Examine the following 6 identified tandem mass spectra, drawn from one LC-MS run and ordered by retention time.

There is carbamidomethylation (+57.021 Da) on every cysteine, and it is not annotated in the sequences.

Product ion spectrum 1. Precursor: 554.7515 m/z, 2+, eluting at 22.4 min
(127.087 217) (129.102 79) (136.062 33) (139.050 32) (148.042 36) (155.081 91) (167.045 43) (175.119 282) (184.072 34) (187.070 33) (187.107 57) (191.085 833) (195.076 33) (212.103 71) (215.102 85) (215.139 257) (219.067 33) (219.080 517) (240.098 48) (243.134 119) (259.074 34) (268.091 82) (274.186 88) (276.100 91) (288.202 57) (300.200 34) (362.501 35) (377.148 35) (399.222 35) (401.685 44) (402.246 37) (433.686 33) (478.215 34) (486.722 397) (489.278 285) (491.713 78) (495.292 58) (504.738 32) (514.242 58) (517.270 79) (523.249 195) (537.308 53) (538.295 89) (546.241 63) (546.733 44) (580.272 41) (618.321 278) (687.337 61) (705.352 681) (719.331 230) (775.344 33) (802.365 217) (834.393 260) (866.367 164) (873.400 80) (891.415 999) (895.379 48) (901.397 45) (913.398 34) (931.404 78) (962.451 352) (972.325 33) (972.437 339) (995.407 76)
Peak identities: y1 175.119; y2 274.186; y4 517.270; y6 719.331; y7 866.367; y7^2+ 433.686; y8 995.407; b2 243.134; y7-64 802.365; y7-64^2+ 401.685; y8-64 931.404; a2 215.139; p-17^2+ 546.241
Peptide matches:
#1 IEM(ox)SDNEVR [99%]
Mods: oxidation on M3
Order not fixed by the main ion series: S4-D5, N6-E7

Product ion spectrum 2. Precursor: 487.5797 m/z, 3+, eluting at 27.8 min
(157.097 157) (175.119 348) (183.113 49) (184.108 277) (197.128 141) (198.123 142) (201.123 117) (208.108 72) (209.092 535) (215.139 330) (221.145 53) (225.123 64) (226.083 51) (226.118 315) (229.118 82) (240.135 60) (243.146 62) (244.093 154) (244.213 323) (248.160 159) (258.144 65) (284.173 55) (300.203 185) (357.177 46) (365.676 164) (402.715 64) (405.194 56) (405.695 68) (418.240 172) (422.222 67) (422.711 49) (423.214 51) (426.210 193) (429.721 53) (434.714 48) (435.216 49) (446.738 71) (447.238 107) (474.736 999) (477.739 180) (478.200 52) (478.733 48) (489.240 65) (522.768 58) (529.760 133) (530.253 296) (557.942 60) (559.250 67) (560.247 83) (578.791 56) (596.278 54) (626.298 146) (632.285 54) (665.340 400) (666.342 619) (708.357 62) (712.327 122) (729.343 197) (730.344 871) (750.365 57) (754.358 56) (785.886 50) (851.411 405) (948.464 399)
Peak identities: y1 175.119; y4 489.240; y5 626.298; y6 754.358; y7 851.411; y7^2+ 426.210; y8 948.464; y8^2+ 474.736; y10^2+ 596.278; b2 157.097; y9-18^2+ 529.760; y9-17^2+ 530.253; b9-18^2+ 477.739; internal IDQ 357.177
Peptide matches:
#1 GVIDQPPQHQGER [99%]
Mods: none
Order not fixed by the main ion series: G1-V2, D4-Q5, Q10-E12

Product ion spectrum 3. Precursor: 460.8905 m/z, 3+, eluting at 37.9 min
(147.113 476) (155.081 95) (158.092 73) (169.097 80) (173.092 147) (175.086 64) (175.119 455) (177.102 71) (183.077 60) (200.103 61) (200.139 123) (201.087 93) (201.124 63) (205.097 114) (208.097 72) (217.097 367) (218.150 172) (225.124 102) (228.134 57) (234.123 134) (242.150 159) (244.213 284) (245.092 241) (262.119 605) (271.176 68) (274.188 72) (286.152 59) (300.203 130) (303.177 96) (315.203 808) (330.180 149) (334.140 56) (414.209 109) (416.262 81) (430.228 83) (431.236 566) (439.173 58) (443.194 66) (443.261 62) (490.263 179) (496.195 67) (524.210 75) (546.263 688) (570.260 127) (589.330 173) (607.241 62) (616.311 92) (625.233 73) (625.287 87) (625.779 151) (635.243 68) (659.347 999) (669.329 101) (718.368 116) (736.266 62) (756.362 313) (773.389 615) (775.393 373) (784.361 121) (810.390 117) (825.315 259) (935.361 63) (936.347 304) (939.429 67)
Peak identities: y1 147.113; y2 218.150; y3 315.203; y4 430.228; y5 616.311; y7 810.390; y8 939.429; y10^2+ 570.260; b2 242.150; y2-18 200.139; y2-17 201.124; y11-18^2+ 625.287; y11-17^2+ 625.779; b2-17 225.124; internal HWD 439.173; internal GHWD 496.195
Peptide matches:
#1 IQAEEGHWDPAK [99%]
Mods: none
Order not fixed by the main ion series: I1-Q2, A3-E4, G6-H7
Probable co-eluting peptide: FNLDQQR/2 at m/z 460.73, with y1 175.119; b2 262.119; y2 303.177; y3 431.236; y4 546.263; y5 659.347; y6 773.389

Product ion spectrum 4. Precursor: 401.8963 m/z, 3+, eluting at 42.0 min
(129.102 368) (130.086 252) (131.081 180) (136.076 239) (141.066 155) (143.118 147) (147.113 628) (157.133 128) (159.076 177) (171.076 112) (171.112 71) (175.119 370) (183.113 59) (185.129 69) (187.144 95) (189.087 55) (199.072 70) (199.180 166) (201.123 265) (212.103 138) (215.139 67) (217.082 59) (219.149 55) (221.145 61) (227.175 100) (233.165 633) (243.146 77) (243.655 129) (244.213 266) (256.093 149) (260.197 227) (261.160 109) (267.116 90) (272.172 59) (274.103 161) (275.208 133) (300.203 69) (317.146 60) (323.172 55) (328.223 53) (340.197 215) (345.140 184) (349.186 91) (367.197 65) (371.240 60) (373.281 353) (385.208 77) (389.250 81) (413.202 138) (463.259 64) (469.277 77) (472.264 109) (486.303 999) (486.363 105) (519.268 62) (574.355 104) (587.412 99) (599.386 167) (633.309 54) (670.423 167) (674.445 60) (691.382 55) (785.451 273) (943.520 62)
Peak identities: y1 147.113; y2 275.208; y3 389.250; y4 486.303; y4^2+ 243.655; y5 599.386; y6 670.423; y7 785.451; y9 943.520; y9^2+ 472.264; b2 261.160; y1-18 129.102; y1-17 130.086; y3-18 371.240; y4-17 469.277; y9-18^2+ 463.259; b2-18 243.146; a2 233.165; internal GTD-18 256.093; internal GTD 274.103; internal PNK 340.197; internal GTDA 345.140
Peptide matches:
#1 FIGTDALPNKK [99%]
Mods: none
Order not fixed by the main ion series: F1-I2, G3-T4

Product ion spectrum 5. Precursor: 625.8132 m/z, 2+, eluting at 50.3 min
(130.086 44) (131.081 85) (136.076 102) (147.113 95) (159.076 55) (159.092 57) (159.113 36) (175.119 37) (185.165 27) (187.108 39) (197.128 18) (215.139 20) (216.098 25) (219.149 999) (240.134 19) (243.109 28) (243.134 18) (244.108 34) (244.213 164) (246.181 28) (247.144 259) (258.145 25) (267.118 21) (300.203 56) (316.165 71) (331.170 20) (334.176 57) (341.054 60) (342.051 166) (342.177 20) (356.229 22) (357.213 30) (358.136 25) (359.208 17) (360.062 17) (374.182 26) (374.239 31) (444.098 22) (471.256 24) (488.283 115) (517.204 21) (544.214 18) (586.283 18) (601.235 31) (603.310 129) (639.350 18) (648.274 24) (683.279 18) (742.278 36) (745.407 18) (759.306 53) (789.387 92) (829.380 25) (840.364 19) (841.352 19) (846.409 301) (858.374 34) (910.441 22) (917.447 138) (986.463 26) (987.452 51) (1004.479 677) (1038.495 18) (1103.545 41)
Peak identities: y1 147.113; y2 246.181; y3 374.239; y4 488.283; y5 603.310; y6 789.387; y7 846.409; y8 917.447; y9 1004.479; y10 1103.545; b2 247.144; b3 334.176; y1-17 130.086; y3-18 356.229; y3-17 357.213; y4-17 471.256; y5-17 586.283; y7-17 829.380; y9-18 986.463; y9-17 987.452; b3-18 316.165; a2 219.149; internal SA-28 131.081; internal SA 159.076; internal VS-28 159.113; internal VS 187.108; internal SAG 216.098; internal VSA-18 240.134; internal NQ 243.109; internal GW 244.108; internal VSA 258.145; internal NQV 342.177; internal DNQ 358.136; internal WDNQ 544.214; imm(W) 159.092
Peptide matches:
#1 FVSAGWDNQVK [99%]
Mods: none
Order not fixed by the main ion series: none

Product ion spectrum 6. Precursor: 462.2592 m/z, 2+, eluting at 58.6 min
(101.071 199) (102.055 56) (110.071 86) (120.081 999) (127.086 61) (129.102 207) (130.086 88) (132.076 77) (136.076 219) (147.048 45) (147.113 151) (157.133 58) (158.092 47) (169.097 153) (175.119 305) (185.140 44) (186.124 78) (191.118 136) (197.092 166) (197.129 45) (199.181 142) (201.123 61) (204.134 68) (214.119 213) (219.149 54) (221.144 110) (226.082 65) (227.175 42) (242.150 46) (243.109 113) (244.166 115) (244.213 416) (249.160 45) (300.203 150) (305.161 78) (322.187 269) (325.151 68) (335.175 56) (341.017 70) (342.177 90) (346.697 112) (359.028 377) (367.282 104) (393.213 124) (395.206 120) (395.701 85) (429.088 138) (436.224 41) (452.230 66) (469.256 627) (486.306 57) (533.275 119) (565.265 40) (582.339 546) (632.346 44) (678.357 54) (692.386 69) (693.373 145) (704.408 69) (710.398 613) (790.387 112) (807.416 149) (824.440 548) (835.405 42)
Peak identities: y1 175.119; y2 322.187; y3 469.256; y4 582.339; y5 710.398; y6 824.440; b2 214.119; b3 342.177; y1-17 158.092; y2-17 305.161; y3-17 452.230; y5-17 693.373; y6-17 807.416; b2-17 197.092; b3-17 325.151; a2 186.124; internal QL 242.150; internal NQ 243.109; imm(Q) 101.071; imm(F) 120.081
Peptide matches:
#1 VNQLFFR [99%]
Mods: none
Order not fixed by the main ion series: none

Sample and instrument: The analysed material came from Entamoeba histolytica HM-1:IMSS. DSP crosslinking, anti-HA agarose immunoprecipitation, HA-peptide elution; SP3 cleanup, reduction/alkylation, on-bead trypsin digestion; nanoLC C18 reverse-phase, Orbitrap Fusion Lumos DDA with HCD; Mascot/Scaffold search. Sample details: strain: HM-1:IMSS; material: trophozoites; genotype: empty vector (pEhEx-HA mock); treatment: DSP crosslinking; medium: BIS medium; extract: anti-HA co-immunoprecipitation eluate. Peptides were produced with trypsin as the protease. Instrument used: Orbitrap Fusion Lumos.